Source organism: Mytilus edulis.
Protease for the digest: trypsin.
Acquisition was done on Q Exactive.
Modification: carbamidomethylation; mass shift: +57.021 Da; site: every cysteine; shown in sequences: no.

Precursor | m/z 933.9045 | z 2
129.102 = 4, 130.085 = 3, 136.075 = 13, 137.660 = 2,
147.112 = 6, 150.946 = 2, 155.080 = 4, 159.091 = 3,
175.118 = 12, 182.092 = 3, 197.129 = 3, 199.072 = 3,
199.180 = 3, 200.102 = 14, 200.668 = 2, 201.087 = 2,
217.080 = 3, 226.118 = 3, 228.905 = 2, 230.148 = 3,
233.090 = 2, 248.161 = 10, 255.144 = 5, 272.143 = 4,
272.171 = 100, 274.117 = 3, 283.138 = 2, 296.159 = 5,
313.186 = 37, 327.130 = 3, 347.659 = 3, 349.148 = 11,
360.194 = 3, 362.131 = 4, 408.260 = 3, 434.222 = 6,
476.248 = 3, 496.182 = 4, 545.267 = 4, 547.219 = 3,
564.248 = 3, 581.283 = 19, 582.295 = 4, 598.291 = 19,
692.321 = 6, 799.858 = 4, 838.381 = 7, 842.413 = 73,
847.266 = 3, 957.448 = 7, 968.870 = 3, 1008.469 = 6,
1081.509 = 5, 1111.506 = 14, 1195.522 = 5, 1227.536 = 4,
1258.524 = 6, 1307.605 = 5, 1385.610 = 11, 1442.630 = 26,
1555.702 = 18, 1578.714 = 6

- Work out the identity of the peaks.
  y1	147.112
y2	248.161
y4	434.222
y5	581.283
y7	838.381
y9	1111.506
y10	1258.524
b3	349.148
b4	496.182
y1-18	129.102
y1-17	130.085
y2-18	230.148
y6-17	692.321
b5-64	545.267
imm. Y	136.075
imm. W	159.091

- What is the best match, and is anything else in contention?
  YGQM(+15.99)LM(+15.99)SWEQFGETK (confident)
Probable second peptide in the scan: QALLGGGDAQDPFPNDPR/2 at m/z 934.45, with y1 175.118, b2 200.102, y2 272.171, b3 313.186, y5 598.291, y7 842.413, y15 1555.702